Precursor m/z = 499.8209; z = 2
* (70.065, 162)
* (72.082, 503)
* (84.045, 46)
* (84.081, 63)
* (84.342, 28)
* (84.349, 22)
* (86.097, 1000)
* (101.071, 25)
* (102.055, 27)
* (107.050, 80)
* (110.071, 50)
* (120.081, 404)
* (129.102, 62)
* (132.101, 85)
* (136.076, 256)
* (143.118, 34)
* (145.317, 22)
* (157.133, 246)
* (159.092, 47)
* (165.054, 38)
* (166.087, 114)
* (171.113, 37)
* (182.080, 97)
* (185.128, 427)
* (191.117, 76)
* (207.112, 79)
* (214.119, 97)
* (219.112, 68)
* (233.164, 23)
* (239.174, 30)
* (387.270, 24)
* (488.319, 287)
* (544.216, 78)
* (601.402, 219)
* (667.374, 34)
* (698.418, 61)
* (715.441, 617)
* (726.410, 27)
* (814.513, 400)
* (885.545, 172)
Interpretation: LAVNLTRVL
Posterior probability: 99%
Modified residues: none
Calculated mass: 997.6284 Da
Error: -1.2 ppm
Explained intensity: 68%
Backbone bonds with an ion: 7 of 8
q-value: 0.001
From protein: Methyltransferase-like protein 25B (METTL25B, Q96FB5)
Protein positions: 17-25
Protein's organism: Homo sapiens
Order taken from the database: R7-V8
Annotation:
- y_1, 132.101
- y_3, 387.270
- y_4, 488.319
- y_5, 601.402
- y_6, 715.441
- y_7, 814.513
- y_8, 885.545
- b_2, 185.128
- y_6-NH3, 698.418
- a_2, 157.133
- AV-CO internal, 143.118
- AV internal, 171.113
- VN internal, 214.119
- imm(V), 72.082
- imm(L/I), 86.097

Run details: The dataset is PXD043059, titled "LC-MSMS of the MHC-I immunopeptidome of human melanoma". Sample source (organism): Homo sapiens. Conditions of this sample: extract: MHC class I immunoprecipitated peptides. No enzymatic digestion preceded the measurement of these peptides. The measurements were made on orbitrap.